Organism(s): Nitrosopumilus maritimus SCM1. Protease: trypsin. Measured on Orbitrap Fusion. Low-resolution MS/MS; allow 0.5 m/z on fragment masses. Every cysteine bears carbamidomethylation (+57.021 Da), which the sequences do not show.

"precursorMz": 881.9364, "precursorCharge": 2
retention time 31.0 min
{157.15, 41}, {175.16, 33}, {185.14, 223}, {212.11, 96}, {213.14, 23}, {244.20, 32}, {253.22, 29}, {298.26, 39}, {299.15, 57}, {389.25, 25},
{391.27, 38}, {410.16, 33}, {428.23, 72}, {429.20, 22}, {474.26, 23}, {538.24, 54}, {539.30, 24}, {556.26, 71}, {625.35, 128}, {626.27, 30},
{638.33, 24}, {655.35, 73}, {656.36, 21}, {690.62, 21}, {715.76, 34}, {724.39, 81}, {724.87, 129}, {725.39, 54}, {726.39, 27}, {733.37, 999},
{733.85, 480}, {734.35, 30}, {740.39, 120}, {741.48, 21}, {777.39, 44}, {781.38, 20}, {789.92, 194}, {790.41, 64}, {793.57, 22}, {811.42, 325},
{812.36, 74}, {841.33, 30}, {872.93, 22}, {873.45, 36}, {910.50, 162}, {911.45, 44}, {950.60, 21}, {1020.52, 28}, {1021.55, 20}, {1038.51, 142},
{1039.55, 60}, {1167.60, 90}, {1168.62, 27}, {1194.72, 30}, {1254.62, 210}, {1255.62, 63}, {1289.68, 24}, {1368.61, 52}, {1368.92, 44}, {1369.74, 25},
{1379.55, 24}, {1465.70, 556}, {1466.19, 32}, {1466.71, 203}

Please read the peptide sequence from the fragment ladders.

Converting the precursor at m/z 881.9364 (2+) to neutral mass gives 1761.858 Da.

y ladder as read from the C-terminus, with water plus a proton (19.018) as the base:
y1 175.16: +156.14 = R
y3 391.27: +216.11 = tentatively D + T, or E + S, order unknown
y4 538.24: +146.97 = F
y5 625.35: +87.11 = S
y6 740.39: +115.04 = D
y7 811.42: +71.03 = A
y8 910.50: +99.08 = V
y9 1038.51: +128.01 = K/Q
y10 1167.60: +129.09 = E
y11 1254.62: +87.02 = S
y12 1368.61: +113.99 = N
y13 1465.70: +97.09 = P
From the final y ion to the whole peptide (MH+): 297.17 = tentatively C(+57.02) + H, order unknown

From the N-terminus, the b series, with one proton (1.007) as its origin:
b2 185.14: +184.13 = tentatively A + L/I, or P + S, order unknown
b3 298.26: +113.12 = L/I
b 725.39: +427.13 = a gap of unknown composition

The steps fix (184.13 Da)LPNSE(K/Q)VADSF(216.11 Da)R, where a mass stands for residues that they leave open. I and L are not distinguished.

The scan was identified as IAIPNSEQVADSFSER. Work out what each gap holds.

The gap of 184.13 is IA, calculated 184.121.
The gap of 216.11 is SE, calculated 216.075.
The whole peptide comes to 1761.853 Da, against 1761.858 measured.

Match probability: 0.99
Ion assignments: 175.16 (y1) | 391.27 (y3) | 538.24 (y4) | 625.35 (y5) | 740.39 (y6) | 811.42 (y7) | 910.50 (y8) | 1038.51 (y9) | 1167.60 (y10) | 1254.62 (y11) | 1368.61 (y12) | 1465.70 (y13) | 733.37 (y13^2) | 789.92 (y14^2) | 185.14 (b2) | 298.26 (b3) | 725.39 (b7) | 1020.52 (y9-H2O) | 724.39 (y13-H2O^2) | 539.30 (y4+i) | 626.27 (y5+i) | 726.39 (b7+i) | 741.48 (y6+i) | 812.36 (y7+i) | 911.45 (y8+i) | 1039.55 (y9+i) | 1168.62 (y10+i) | 1255.62 (y11+i)